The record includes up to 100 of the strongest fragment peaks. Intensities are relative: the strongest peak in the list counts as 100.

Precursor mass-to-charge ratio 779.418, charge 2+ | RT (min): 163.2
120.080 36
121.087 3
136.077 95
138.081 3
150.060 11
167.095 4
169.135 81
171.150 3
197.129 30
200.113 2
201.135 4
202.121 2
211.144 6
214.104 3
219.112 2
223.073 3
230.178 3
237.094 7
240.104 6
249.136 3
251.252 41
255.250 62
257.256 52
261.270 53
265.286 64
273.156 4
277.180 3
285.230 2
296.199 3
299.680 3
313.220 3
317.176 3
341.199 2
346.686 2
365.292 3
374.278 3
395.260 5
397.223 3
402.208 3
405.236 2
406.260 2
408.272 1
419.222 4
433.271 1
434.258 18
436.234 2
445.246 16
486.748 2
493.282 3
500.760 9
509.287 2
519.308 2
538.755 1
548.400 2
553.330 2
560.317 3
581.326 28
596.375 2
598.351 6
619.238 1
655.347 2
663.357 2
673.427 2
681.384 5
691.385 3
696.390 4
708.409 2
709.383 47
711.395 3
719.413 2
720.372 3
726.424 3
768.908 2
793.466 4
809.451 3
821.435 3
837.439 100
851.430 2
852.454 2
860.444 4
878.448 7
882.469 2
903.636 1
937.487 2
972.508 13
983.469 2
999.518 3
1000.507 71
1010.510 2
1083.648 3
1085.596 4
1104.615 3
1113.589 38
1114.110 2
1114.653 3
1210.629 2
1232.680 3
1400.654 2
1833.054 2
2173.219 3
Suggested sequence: (tmtpro)-EFQQYLPVVM (firm)
PTMs: a TMTpro tag on the N-terminus | Elemental formula: C67[13C]7H113N13[15N]2O19S | Share of listed intensity explained: 56% | Bond coverage: 8 of 9 | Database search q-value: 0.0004 | Observed mass: 1556.821 Da | Termini: one end was not made by the enzyme
Assigned peaks: 837.439 b4, 136.077 imm(Y), 169.135 internal-PV-CO, 1000.507 b5, 709.383 b3, 1113.589 b6, 120.080 imm(F), 197.129 internal-PV, 581.326 b2, 434.258 b1, 445.246 y4, 972.508 a5, 150.060 y1, 211.144 internal-LP, 681.384 a3, 1085.596 a6, 691.385 b3-H2O, 809.451 a4, 296.199 internal-PVV, 406.260 a1, 983.469 b5-NH3, 553.330 a2, 1210.629 b7

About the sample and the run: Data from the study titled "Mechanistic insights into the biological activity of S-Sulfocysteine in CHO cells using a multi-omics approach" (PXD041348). Sample source (organism): Cricetulus griseus. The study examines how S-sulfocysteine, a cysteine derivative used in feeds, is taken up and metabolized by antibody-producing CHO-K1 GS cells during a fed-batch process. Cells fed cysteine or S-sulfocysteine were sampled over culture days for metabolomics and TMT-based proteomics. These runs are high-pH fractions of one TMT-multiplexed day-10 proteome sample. Sample conditions: run type: fraction series; strain: CHO-K1 GS; material: cells; extract: tryptic peptides, high pH reversed-phase fraction; fraction: fraction 3. Cleavage enzyme: trypsin. Data were collected on timsTOF Pro.